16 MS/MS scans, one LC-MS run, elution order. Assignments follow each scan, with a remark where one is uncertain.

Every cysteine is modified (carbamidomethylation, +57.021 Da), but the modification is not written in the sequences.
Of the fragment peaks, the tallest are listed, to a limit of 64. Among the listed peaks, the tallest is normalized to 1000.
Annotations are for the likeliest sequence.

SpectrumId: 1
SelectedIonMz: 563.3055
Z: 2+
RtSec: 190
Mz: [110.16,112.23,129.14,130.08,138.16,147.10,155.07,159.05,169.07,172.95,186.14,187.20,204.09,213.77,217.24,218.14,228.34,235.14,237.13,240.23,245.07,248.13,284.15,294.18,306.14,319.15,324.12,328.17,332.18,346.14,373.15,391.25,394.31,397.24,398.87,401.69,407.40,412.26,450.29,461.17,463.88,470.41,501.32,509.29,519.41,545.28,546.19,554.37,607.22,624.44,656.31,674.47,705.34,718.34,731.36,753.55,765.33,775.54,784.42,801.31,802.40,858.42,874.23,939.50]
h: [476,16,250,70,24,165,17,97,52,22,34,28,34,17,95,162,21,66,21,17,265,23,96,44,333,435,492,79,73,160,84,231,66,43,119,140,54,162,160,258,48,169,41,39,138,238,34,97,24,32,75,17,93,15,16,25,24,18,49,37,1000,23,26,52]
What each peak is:
- 147.10: y1 +K
- 294.18: y2 +F
- 391.25: y3 +P
- 519.41: y4 +K
- 705.34: y6 +GE
- 802.40: y7 +P
- 401.69: y7^2+
- 939.50: y8 +H
- 470.41: y8^2+
- 324.12: b3 +SVH
- 607.22: b6 +PGE
- 129.14: y1-H2O
- 373.15: y3-H2O
- 501.32: y4-H2O
- 784.42: y7-H2O
- 169.07: b2-H2O
- 306.14: b3-H2O
- 718.34: b7-NH3
- 159.05: a2
- 461.17: b5-NH3 or y8-H2O^2+
- 554.37: prec-H2O^2+
- 110.16: imm. H
Putative IDs:
- SVHPGEKPFK | 0.99

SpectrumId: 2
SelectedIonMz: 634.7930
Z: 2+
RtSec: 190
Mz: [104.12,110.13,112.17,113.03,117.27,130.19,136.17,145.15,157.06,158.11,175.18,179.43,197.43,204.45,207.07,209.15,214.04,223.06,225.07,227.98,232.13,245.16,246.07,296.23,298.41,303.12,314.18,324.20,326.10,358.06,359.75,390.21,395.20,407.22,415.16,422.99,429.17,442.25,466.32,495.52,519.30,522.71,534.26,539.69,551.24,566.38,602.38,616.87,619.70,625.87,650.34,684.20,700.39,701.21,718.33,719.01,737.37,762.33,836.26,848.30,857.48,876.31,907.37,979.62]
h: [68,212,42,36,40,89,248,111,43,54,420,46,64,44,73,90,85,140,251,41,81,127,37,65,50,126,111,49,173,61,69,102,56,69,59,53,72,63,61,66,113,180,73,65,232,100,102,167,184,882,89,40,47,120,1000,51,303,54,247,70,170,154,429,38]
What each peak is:
- 175.18: y1 +R
- 718.33: y6
- 359.75: y6^2+
- 519.30: y8^2+ +YR
- 145.15: b2 +SG
- 232.13: b3 +S
- 395.20: b4 +Y
- 551.24: b5 +R
- 762.33: b7 +PN
- 876.31: b8 +N
- 157.06: y1-H2O
- 158.11: y1-NH3
- 245.16: y2-NH3
- 700.39: y6-H2O
- 701.21: y6-NH3
- 857.48: y7-NH3
- 214.04: b3-H2O
- 534.26: b5-NH3
- 117.27: a2
- 625.87: prec-H2O^2+
- 104.12: imm. M
- 136.17: imm. Y
Putative IDs:
- SGSYRPNNMSR | 0.99

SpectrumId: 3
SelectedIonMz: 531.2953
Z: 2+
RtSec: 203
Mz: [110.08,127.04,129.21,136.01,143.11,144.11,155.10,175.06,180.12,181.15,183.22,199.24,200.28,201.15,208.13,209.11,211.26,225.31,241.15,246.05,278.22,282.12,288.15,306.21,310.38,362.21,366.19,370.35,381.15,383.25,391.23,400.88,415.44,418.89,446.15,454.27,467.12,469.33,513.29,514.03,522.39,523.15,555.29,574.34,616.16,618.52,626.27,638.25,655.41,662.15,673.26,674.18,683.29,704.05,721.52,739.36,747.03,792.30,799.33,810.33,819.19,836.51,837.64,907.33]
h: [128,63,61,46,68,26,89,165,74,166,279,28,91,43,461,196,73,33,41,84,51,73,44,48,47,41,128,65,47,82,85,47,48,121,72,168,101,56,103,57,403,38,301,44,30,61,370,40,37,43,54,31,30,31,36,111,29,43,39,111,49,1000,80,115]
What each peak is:
- 175.06: y1 +R
- 246.05: y2 +A
- 383.25: y3 +H
- 454.27: y4 +A
- 555.29: y5 +T
- 278.22: y5^2+
- 626.27: y6 +A
- 739.36: y7 +L
- 836.51: y8 +P
- 418.89: y8^2+
- 467.12: y9^2+ +P
- 366.19: y3-NH3
- 208.13: b2-H2O
- 306.21: b3-NH3
- 799.33: b8-NH3
- 522.39: prec-H2O^2+
- 110.08: imm. H
- 837.64: y8 iso1
Putative IDs:
- QPPLATAHAR | 0.99

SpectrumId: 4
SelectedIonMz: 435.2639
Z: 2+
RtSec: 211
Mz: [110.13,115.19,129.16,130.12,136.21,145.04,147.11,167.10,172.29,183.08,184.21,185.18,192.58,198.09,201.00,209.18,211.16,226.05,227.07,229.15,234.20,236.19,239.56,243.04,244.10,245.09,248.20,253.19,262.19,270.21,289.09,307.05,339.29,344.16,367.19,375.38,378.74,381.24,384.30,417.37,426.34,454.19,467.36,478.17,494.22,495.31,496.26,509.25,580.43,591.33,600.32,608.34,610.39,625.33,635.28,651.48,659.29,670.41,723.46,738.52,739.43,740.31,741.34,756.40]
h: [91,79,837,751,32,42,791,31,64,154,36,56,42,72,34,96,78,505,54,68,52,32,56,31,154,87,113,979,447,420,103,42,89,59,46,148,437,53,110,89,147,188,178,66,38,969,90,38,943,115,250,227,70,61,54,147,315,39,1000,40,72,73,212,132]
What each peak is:
- 147.11: y1 +K
- 262.19: y2 +D
- 375.38: y3 +I
- 600.32: y5 +PQ
- 756.40: y6 +R
- 378.74: y6^2+
- 270.21: b2 +LR
- 367.19: b3 +P
- 495.31: b4 +Q
- 248.20: b4^2+
- 608.34: b5 +I
- 723.46: b6 +D
- 129.16: y1-H2O
- 244.10: y2-H2O
- 738.52: y6-H2O
- 739.43: y6-NH3
- 253.19: b2-NH3
- 591.33: b5-NH3
- 339.29: a3
- 467.36: a4
- 426.34: prec-H2O^2+
- 496.26: b4 iso1
Putative IDs:
- LRPQIDK | 0.99

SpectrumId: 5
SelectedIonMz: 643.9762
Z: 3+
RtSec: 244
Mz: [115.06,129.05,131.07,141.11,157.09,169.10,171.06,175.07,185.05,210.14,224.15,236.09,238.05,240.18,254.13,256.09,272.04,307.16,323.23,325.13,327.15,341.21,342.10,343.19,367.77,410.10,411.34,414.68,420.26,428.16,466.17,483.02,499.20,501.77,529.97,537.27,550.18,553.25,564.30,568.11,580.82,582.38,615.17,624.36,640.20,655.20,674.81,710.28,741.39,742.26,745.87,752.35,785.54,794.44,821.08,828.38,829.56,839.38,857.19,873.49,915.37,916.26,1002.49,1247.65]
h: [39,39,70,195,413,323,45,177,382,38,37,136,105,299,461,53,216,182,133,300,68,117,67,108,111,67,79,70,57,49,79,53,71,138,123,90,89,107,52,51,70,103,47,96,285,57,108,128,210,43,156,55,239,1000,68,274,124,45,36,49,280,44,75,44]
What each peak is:
- 175.07: y1 +R
- 466.17: y3 +YK
- 553.25: y4 +S
- 640.20: y5 +S
- 741.39: y6 +T
- 828.38: y7 +S
- 414.68: y7^2+
- 915.37: y8 +S
- 1002.49: y9 +S
- 501.77: y9^2+
- 537.27: y10^2+ +A
- 580.82: y11^2+ +S
- 1247.65: y12 +S
- 624.36: y12^2+
- 674.81: y13^2+ +T
- 710.28: y14^2+ +A
- 745.87: y15^2+ +A
- 794.44: y16^2+ +P
- 529.97: y16^3+
- 873.49: y18^2+ +SA
- 185.05: b2 +SP
- 272.04: b3 +S
- 343.19: b4 +A
- 582.38: b7 +PAA
- 785.54: y16-H2O^2+
- 254.13: b3-H2O
- 325.13: b4-H2O
- 564.30: b7-H2O
- 752.35: b9-H2O
- 839.38: b10-H2O
- 420.26: b10-H2O^2+
- 499.20: b12-H2O^2+
- 157.09: a2 or y1-H2O
- 742.26: y6 iso1
- 829.56: y7 iso1
- 916.26: y8 iso1
Putative IDs:
- SPSAPAATSSASSSTSSYKR | 0.99

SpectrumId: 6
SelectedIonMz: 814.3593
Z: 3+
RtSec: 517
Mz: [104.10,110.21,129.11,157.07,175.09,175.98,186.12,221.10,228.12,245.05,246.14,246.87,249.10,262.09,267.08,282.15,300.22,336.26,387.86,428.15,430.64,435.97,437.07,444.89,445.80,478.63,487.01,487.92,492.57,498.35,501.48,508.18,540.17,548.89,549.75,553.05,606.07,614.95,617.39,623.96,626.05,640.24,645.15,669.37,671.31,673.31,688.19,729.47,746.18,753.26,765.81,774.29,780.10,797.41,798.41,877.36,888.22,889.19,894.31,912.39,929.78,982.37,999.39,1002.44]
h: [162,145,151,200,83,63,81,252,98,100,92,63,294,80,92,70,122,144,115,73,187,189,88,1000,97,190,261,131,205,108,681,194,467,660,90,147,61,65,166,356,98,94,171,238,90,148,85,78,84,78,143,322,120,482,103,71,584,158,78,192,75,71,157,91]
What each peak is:
- 175.09: y1 +R
- 262.09: y2 +S
- 540.17: y4 +MF
- 669.37: y5 +E
- 797.41: y6 +K
- 912.39: y7 +D
- 999.39: y8 +S
- 249.10: b2 +[Gln->pyro-Glu]-QH
- 336.26: b3 +S
- 508.18: b5 +GD
- 645.15: b6 +H
- 774.29: b7 +E
- 387.86: b7^2+
- 888.22: b8 +N
- 444.89: b8^2+
- 501.48: b9^2+ +L
- 623.96: b11^2+ +MN
- 673.31: b12^2+ +V
- 765.81: b14^2+ +PS
- 157.07: y1-H2O
- 894.31: y7-H2O
- 982.37: y8-NH3
- 614.95: b11-H2O^2+
- 221.10: a2
- 548.89: y9^2+ or b15^3+
- 104.10: imm. M
- 798.41: y6 iso1
- 889.19: b8 iso1
Putative IDs:
- [Gln->pyro-Glu]-QHSGDHENLMNVPSDKEMFSR | 0.99

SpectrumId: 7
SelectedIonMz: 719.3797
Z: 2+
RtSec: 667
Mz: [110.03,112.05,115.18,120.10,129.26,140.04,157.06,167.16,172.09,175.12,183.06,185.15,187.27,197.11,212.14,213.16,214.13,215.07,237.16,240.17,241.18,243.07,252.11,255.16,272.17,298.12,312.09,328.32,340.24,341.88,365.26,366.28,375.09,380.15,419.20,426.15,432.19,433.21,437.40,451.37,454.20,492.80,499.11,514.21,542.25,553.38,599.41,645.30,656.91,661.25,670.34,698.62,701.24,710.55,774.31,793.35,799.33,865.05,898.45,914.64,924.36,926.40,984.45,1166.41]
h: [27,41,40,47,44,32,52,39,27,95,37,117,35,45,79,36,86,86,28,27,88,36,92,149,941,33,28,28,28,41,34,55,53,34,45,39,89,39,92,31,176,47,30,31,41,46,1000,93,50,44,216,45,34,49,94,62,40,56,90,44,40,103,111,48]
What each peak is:
- 175.12: y1 +R
- 272.17: y2 +P
- 774.31: y6
- 112.05: b1 +[Gln->pyro-Glu]-Q
- 340.24: b3 +DL
- 1166.41: b10
- 157.06: y1-H2O
- 255.16: y2-NH3
- 542.25: y4-H2O
- 984.45: y8-NH3
- 419.20: b4-H2O
- 312.09: a3
- 437.40: b4 or y7^2+
- 710.55: prec-H2O^2+
Putative IDs:
- [Gln->pyro-Glu]-QDLPKVTLCQPR | 0.95

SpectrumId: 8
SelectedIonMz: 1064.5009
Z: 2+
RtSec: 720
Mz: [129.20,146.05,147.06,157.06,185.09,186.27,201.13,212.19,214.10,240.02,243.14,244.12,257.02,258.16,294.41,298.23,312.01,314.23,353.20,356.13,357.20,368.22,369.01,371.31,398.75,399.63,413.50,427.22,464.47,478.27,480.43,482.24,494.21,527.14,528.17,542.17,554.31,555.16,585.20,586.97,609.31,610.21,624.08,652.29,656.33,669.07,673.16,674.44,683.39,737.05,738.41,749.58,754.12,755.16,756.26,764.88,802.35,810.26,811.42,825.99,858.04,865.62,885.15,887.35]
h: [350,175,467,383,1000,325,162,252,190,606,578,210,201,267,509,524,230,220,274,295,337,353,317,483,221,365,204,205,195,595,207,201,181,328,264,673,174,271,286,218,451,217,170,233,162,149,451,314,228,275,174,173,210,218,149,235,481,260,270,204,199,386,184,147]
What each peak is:
- 147.06: y1 +K
- 542.17: y4 +TFM[Oxidation]
- 673.16: y5 +M
- 802.35: y6 +E
- 609.31: y10^2+
- 185.09: b2 +LA
- 298.23: b3 +L
- 427.22: b4 +E
- 555.16: b5 +Q
- 683.39: b6 +Q
- 157.06: a2
Putative IDs:
- LALEQQVETANEEMTFM[Oxidation]K | 0.98

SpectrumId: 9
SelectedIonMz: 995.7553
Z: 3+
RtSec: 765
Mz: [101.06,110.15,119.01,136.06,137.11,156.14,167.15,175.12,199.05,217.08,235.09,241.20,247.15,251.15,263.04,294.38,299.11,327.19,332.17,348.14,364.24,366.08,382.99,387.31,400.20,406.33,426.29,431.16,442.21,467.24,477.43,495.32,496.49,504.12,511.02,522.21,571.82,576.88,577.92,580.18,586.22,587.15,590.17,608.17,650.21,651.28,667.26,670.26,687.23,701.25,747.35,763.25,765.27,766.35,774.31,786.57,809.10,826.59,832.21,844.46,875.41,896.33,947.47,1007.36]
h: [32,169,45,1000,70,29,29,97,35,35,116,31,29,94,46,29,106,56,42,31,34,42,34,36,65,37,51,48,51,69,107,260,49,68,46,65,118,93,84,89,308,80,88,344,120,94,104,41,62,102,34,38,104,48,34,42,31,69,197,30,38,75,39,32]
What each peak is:
- 175.12: y1 +R
- 522.21: y4 +AM[Oxidation]E
- 650.21: y5 +Q
- 765.27: y6 +D
- 896.33: y7 +M
- 608.17: b5
- 1007.36: b9
- 586.22: b10^2+ +Y
- 667.26: b11^2+ +Y
- 747.35: y6-H2O
- 590.17: b5-H2O
- 774.31: b7-H2O
- 875.41: b8-H2O
- 576.88: b10-H2O^2+
- 217.08: a2
- 580.18: a5
- 495.32: b4 or b9-H2O^2+
- 110.15: imm. H
- 136.06: imm. Y
- 766.35: y6 iso1
Putative IDs:
- EDLHLPSTNYYVYYDTDMDQAM[Oxidation]ER | 0.90

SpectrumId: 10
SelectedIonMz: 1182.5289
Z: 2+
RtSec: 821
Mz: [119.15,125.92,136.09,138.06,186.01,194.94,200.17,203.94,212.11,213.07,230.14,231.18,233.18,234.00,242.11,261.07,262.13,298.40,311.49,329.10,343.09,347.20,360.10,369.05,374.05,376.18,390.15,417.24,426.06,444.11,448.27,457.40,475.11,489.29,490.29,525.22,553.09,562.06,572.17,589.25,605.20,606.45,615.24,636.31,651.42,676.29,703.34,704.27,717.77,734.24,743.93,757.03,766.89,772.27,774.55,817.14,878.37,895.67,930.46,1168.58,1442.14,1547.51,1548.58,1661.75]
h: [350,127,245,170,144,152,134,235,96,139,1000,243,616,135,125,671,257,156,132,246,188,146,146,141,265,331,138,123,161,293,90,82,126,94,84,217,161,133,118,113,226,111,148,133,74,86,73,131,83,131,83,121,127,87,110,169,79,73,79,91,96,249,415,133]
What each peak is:
- 417.24: y3 +LER
- 605.20: y5 +GM
- 734.24: y6 +E
- 1547.51: y12
- 230.14: b2 +TQ
- 329.10: b3 +V
- 444.11: b4 +D
- 704.27: b6 +PY
- 212.11: b2-H2O
- 213.07: b2-NH3
- 426.06: b4-H2O
- 676.29: a6
- 136.09: imm. Y
Putative IDs:
- TQVDPYLPYEYTCEGMLER | 0.90

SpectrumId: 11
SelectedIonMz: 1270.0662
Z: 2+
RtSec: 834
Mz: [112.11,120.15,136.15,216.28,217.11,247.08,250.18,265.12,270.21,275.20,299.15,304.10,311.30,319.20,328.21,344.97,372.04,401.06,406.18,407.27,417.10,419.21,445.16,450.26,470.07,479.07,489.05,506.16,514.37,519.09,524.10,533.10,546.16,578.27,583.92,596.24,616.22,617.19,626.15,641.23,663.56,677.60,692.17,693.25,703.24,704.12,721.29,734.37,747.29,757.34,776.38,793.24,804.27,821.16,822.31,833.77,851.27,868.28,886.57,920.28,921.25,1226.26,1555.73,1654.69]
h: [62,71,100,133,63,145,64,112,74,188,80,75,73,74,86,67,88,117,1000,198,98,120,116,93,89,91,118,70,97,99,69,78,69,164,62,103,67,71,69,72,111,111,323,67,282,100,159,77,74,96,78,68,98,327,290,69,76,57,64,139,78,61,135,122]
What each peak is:
- 319.20: y3 +GSR
- 406.18: y4 +S
- 578.27: y6 +GD
- 692.17: y7 +N
- 821.16: y8 +E
- 920.28: y9 +V
- 524.10: b5
- 804.27: y8-NH3
- 419.21: b4-H2O
- 506.16: b5-H2O
- 721.29: b7-H2O
- 868.28: b8-H2O
- 265.12: a2
- 120.15: imm. F
- 136.15: imm. Y
- 407.27: y4 iso1
- 693.25: y7 iso1
- 921.25: y9 iso1
Putative IDs:
- EYGSSQSFVTEVSFAVENGDSGSR | 0.90

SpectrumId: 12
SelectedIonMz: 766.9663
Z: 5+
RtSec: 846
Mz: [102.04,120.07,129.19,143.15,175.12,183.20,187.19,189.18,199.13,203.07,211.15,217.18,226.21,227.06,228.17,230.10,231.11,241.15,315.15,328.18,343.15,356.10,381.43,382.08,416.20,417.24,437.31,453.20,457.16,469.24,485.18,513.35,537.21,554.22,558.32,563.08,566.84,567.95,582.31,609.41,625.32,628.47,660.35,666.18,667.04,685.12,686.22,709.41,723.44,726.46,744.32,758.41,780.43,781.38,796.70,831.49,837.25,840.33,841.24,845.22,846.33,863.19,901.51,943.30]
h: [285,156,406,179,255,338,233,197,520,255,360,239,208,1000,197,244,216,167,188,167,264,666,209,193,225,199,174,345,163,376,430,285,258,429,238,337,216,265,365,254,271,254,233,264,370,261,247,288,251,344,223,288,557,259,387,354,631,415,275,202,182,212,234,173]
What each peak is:
- 175.12: y1 +R
- 554.22: y4 +HNK
- 625.32: y5 +A
- 726.46: y6 +T
- 840.33: y7 +N
- 609.41: y10^2+ +TEF
- 780.43: y13^2+ +DNL
- 901.51: y15^2+ +EL
- 796.70: y20^3+
- 863.19: b8
- 537.21: y4-NH3
- 709.41: y6-NH3
- 845.22: b8-H2O
- 666.18: b13^2+ or y11^2+
- 120.07: imm. F
- 841.24: y7 iso1
Putative IDs:
- M[Oxidation]GGEDDELKGLLGLPEEETELDNLTEFNTAHNKR | 0.90

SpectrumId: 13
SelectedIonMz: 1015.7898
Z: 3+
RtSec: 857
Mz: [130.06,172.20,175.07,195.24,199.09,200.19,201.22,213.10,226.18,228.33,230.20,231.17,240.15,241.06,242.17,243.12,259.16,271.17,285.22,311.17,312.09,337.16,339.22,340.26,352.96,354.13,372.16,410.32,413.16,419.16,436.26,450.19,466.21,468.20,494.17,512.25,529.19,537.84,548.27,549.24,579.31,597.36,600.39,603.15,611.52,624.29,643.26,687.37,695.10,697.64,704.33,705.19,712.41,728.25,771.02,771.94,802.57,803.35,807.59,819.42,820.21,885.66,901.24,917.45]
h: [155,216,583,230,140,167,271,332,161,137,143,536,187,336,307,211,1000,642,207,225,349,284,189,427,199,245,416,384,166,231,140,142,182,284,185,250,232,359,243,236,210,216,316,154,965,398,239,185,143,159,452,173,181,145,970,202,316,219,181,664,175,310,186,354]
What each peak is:
- 175.07: y1 +R
- 419.16: y3 +IM
- 548.27: y4 +E
- 704.33: y5 +R
- 352.96: y5^2+
- 819.42: y6 +D
- 410.32: y6^2+
- 643.26: y10^2+
- 917.45: y15^2+
- 259.16: b2 +EE
- 529.19: b5 +VGN
- 687.37: y5-NH3
- 241.06: b2-H2O
- 512.25: b5-NH3
- 624.29: b6-H2O
- 231.17: a2
- 712.41: b13-H2O^2+ or b7-NH3
- 705.19: y5 iso1
Putative IDs:
- EEVGNISILQENDFGDFGM[Oxidation]DDREIMR | 0.90

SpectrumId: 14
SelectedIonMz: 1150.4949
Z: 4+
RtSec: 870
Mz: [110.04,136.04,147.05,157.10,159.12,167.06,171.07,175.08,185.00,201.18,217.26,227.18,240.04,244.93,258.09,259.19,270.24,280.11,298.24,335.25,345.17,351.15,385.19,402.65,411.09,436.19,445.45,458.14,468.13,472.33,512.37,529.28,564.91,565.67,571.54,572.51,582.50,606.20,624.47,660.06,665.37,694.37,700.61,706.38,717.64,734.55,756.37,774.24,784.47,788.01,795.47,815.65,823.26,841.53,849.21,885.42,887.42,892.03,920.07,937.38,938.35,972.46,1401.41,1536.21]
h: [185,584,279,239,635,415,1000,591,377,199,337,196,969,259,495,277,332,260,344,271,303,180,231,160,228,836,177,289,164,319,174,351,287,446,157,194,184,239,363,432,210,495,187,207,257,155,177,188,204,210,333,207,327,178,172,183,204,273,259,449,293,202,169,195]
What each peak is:
- 436.19: y3 +FNR
- 694.37: y5 +EE
- 823.26: y6 +E
- 937.38: y7 +N
- 660.06: b7
- 887.42: b9 +IN
- 258.09: b3-H2O
- 345.17: b4-H2O
- 529.28: b6-H2O
- 147.05: a2
- 157.10: y1-H2O or b2-H2O
- 175.08: y1 or b2
- 110.04: imm. H
- 136.04: imm. Y
- 159.12: imm. W
- 938.35: y7 iso1
Putative IDs:
- SSTSPSIINEDVIINGHSHEDDNPFAEYMWM[Oxidation]ENEEEFNR | 0.60
- SSTSPSIINEDVIINGHSHEDDNPFAEYM[Oxidation]WMENEEEFNR | 0.30

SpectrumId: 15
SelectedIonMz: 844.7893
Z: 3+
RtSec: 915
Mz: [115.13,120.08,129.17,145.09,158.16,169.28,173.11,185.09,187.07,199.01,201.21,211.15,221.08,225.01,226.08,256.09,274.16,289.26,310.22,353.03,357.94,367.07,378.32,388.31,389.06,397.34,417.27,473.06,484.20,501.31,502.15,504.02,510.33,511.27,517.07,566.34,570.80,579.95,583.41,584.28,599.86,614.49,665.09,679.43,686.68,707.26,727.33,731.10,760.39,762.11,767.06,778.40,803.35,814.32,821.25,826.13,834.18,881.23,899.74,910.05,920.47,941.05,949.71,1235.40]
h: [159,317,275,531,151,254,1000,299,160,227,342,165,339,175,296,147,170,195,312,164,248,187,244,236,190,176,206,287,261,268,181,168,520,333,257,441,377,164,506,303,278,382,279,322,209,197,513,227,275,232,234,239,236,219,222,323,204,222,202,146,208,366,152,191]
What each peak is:
- 821.25: y17^2+
- 826.13: y26^3+
- 145.09: b2 +GS
- 289.26: b4 +GS
- 665.09: b8
- 397.34: b9^2+ +K
- 473.06: y4 or b6-H2O
Putative IDs:
- GSGSDSSSKVAGHGALPALGLLPAVQR | 0.60
- KPTSSPRAKPNDELLRTHSIER | 0.10
- none of these | 0.30

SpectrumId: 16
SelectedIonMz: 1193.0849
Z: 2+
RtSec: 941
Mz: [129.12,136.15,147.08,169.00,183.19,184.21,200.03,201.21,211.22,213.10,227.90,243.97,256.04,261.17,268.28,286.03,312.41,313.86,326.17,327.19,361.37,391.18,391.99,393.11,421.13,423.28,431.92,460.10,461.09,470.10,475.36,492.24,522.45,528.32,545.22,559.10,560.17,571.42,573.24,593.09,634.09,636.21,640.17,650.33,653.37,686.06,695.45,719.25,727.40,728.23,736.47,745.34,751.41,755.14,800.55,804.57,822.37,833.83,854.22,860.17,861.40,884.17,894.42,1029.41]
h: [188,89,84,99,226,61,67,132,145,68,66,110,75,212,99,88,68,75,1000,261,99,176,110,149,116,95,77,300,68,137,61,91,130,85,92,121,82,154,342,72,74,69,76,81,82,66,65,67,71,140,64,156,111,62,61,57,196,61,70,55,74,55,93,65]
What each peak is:
- 147.08: y1 +K
- 361.37: y3 +TL
- 571.42: y5 +PI
- 460.10: b4
- 573.24: b5 +I
- 129.12: y1-H2O
- 545.22: a5
- 136.15: imm. Y
- 461.09: b4 iso1
Putative IDs:
- [Gln->pyro-Glu]-QSFNIIFGECPYCSKPITLK | 0.90

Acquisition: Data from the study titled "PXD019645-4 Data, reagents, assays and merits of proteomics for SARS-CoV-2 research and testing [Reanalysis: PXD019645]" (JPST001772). Proteins were digested with trypsin. MS/MS acquired on Orbitrap Fusion Lumos. The fragment scans are low resolution (about ±0.5 m/z).